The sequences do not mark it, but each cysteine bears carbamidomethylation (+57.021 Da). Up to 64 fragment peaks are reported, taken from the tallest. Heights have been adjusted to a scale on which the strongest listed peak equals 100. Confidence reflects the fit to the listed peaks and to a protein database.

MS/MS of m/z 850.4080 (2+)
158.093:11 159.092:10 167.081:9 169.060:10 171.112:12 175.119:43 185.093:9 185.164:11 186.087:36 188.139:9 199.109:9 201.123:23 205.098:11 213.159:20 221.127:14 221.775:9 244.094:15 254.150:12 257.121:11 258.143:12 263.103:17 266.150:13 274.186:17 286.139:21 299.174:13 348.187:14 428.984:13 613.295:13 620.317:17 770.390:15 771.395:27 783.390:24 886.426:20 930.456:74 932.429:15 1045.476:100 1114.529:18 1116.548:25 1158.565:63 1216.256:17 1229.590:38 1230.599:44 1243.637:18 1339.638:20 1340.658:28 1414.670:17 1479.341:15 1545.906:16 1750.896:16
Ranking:
  GDLGQAIDFYNMSLR: 99%
Theoretical neutral mass: 1698.8036 Da; Explained intensity: 55%; Bond coverage: 8 of 14; Termini: one end was not made by the enzyme; Order taken from the database: G1-L3, G4-Q5, N11-L14
Ions assigned:
m/z 1045.476: y8
m/z 930.456: y7
m/z 1158.565: y9
m/z 1230.599: y10 isotope
m/z 175.119: y1
m/z 1229.590: y10
m/z 186.087: internal GQ
m/z 783.390: y6
m/z 201.123: internal SL
m/z 286.139: b3
m/z 1339.638: y11-H2O
m/z 263.103: internal DF
m/z 1414.670: y12
m/z 620.317: y5
m/z 171.112: internal LG
m/z 258.143: a3
m/z 158.093: y1-NH3

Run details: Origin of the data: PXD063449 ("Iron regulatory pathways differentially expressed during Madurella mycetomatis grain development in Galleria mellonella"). In terms of species, the sample is from Madurella mycetomatis. The sample: strain: MM55; material: mycelia; treatment: iron limitation; time: 7 days; medium: iron-deplete yeast nitrogen base with glucose and glutamine, pH 6.5; extract: SDS lysate, FASP tryptic digest. Protease: trypsin. Fragment spectra were generated by HCD and measured on Q Exactive.